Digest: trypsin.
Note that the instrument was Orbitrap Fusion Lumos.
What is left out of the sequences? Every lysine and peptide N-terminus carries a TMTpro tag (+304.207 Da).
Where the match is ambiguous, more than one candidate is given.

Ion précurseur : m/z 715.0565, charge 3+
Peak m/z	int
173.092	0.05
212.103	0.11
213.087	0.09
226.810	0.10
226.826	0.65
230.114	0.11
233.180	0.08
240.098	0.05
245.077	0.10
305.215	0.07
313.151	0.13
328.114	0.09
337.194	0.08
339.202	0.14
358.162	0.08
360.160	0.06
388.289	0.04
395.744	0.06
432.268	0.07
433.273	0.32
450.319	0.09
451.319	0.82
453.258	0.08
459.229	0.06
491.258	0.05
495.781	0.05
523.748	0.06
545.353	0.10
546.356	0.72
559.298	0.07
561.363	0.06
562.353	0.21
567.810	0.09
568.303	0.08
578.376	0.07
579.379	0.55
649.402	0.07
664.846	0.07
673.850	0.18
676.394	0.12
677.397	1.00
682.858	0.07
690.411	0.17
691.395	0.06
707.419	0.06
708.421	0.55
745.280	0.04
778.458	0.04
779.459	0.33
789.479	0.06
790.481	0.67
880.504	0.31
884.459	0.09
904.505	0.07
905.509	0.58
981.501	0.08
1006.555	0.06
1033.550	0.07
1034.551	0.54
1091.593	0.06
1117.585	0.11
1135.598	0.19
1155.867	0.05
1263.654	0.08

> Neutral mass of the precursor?
2142.148 Da, found by subtracting 1.00728 from the m/z and multiplying the difference by 3.

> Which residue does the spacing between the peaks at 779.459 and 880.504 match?
The step is 101.045; threonine (T) has residue mass 101.048 and matches it.

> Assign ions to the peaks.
{"y1": 451.319, "y2": 579.379, "y3": 708.421, "y4": 779.459, "y5": 880.504, "b1": 433.273, "b2": 546.356, "b3": 677.397, "b4": 790.481, "b5": 905.509, "b6": 1034.551, "b7": 1135.598, "b8": 1263.654, "y2-NH3": 562.353, "y3-H2O": 690.411, "y3-NH3": 691.395, "y6-H2O++": 495.781, "y7-H2O": 1091.593, "b7-H2O": 1117.585, "a3": 649.402, "a6": 1006.555, "internal TA": 173.092, "internal TQ-H2O": 212.103, "internal TQ": 230.114, "internal DE": 245.077, "internal LDE": 358.162, "internal MLD": 360.160, "cleaved tag": 305.215}

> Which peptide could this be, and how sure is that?
QLMLDETQTAEQK
Assignment confidence: 99%